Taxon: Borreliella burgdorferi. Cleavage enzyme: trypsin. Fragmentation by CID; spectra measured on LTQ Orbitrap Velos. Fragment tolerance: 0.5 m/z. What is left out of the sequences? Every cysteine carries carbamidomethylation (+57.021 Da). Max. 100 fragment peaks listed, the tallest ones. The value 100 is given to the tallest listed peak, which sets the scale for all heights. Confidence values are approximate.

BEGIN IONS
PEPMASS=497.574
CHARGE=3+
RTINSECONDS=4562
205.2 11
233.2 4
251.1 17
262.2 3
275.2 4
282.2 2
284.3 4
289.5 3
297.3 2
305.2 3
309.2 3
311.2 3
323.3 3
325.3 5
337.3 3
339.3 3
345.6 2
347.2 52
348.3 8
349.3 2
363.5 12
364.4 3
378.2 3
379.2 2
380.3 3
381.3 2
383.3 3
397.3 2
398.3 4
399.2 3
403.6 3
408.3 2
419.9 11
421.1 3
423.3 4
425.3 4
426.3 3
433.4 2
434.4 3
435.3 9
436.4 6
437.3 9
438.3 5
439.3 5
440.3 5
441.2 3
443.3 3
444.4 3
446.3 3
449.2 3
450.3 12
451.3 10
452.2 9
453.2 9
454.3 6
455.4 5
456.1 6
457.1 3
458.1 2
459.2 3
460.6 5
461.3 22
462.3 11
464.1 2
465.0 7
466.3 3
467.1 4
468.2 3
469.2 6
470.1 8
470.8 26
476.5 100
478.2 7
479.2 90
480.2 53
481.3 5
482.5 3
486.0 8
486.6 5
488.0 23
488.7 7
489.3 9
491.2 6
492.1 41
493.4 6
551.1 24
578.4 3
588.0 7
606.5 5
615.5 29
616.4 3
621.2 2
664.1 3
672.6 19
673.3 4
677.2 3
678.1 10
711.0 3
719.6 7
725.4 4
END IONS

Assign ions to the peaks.
450.3 → y3 +FQR
578.4 → y4 +K
725.4 → y5 +F
363.5 → y5^2+
419.9 → y6^2+ +L
551.1 → y8^2+ +DF
615.5 → y9^2+ +E
672.6 → y10^2+ +N
262.2 → b2 +M(+15.99)N

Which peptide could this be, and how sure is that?
M(+15.99)NEDFLFKFQR
Chance of being right: 98%

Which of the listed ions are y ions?
y3, y4, y5, y6, y8, y9 and y10.